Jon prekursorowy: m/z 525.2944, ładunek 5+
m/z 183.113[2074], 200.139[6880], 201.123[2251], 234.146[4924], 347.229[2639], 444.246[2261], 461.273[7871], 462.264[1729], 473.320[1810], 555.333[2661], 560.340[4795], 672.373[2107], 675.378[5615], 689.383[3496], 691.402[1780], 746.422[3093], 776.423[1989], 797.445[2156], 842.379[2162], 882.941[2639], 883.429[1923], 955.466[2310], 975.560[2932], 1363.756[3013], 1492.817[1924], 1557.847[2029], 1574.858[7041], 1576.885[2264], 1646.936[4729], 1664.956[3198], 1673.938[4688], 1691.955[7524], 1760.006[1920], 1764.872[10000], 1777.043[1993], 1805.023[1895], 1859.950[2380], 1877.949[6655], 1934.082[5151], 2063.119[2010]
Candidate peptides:
1) RFPITGFRKPYQTVLEEVNLSK, 99%
Modifications: none | Monoisotopic mass: 2621.4330 Da | Mass error: +1.0 ppm | Explained intensity: 50% | Bond coverage: 11 of 21 | Protein match: Mitochondrial 54S ribosomal protein YmL10/YmL18 (MRPL10, Q59ZI7) | Taxon: Candida albicans | Neutral mass: 2621.436 Da | Order not fixed by the main ion series: R1-G6, F7-R8, K9-Y11, T13-V14, S21-K22
Labelled peaks:
y4 461.273
b14 1691.955
b13-H2O 1574.858
b16 1934.082
y2 234.146
y5 560.340
b14-H2O 1673.938
y6 689.383
b12++ 746.422
b11 1363.756
b8 975.560
y3 347.229
y4-NH3 444.246
internal TV 201.123
b6 672.373
internal TV-H2O 183.113
b17 2063.119
b15 1805.023

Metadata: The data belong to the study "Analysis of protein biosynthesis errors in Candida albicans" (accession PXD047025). The specimen is from Candida albicans. Sample conditions: strain: T0; genotype: wild type; material: cells; medium: YPD; time: exponential phase (OD 1.0-1.5). Protease: trypsin. Instrument used: Q Exactive.